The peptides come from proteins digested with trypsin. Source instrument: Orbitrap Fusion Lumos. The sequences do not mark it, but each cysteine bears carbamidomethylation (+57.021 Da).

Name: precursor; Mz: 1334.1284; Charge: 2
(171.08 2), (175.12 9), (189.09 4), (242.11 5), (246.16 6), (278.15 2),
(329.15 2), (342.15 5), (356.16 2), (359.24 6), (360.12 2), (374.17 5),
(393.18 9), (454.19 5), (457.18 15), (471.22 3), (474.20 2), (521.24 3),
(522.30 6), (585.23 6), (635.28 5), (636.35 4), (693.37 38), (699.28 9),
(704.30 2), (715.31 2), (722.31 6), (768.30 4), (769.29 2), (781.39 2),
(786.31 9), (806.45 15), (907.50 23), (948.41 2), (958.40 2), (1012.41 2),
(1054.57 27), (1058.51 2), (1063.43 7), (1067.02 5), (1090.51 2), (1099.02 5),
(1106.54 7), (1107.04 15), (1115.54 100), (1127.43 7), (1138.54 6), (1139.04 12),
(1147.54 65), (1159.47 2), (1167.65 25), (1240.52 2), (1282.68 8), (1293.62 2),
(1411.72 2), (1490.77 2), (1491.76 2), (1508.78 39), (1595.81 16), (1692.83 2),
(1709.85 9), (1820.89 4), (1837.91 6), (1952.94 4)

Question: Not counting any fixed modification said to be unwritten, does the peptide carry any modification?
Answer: Yes, it carries oxidation on M7.

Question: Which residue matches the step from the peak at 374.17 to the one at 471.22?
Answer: It works out to 97.05, which fits proline (P) (residue mass 97.05).

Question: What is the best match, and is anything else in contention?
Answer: STANPPM(ox)DQNSPEDIFTLGNYLAR
Certainty: 90%
Lower-ranked matches: none found

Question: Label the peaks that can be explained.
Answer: b(2)-H2O = 171.08, y(1) = 175.12, b(2) = 189.09, b(3)-H2O = 242.11, y(2) = 246.16, internal PPM(ox) = 342.15, b(4)-H2O = 356.16, y(3) = 359.24, internal PM(ox)D = 360.12, b(4) = 374.17, b(5)-NH3 = 454.19, internal PPM(ox)D = 457.18, b(5) = 471.22, y(4) = 522.30, internal PPM(ox)DQ = 585.23, y(5) = 636.35, y(6) = 693.37, internal PPM(ox)DQN = 699.28, b(7) = 715.31, y(7) = 806.45, y(8) = 907.50, b(9) = 958.40, y(9) = 1054.57, y(19)-CH4SO 2+ = 1067.02, y(19)-NH3 2+ = 1090.51, y(19) 2+ = 1099.02, y(20)-CH4SO 2+ = 1115.54, y(20)-H2O 2+ = 1138.54, y(20)-NH3 2+ = 1139.04, y(20) 2+ = 1147.54, b(11) = 1159.47, y(10) = 1167.65, y(11) = 1282.68, y(12) = 1411.72, y(13)-H2O = 1490.77, y(13)-NH3 = 1491.76, y(13) = 1508.78, y(14) = 1595.81, y(15)-NH3 = 1692.83, y(15) = 1709.85, y(16)-NH3 = 1820.89, y(16) = 1837.91, y(17) = 1952.94

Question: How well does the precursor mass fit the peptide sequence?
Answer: The calculated m/z comes out at 1334.1214, for an error of +5.2 ppm.

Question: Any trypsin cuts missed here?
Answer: None were missed.

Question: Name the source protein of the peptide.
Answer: Uncharacterized protein (CTM46_09460, A0A2D3LMC5), residues 366 to 389 (shared; other genes: 13).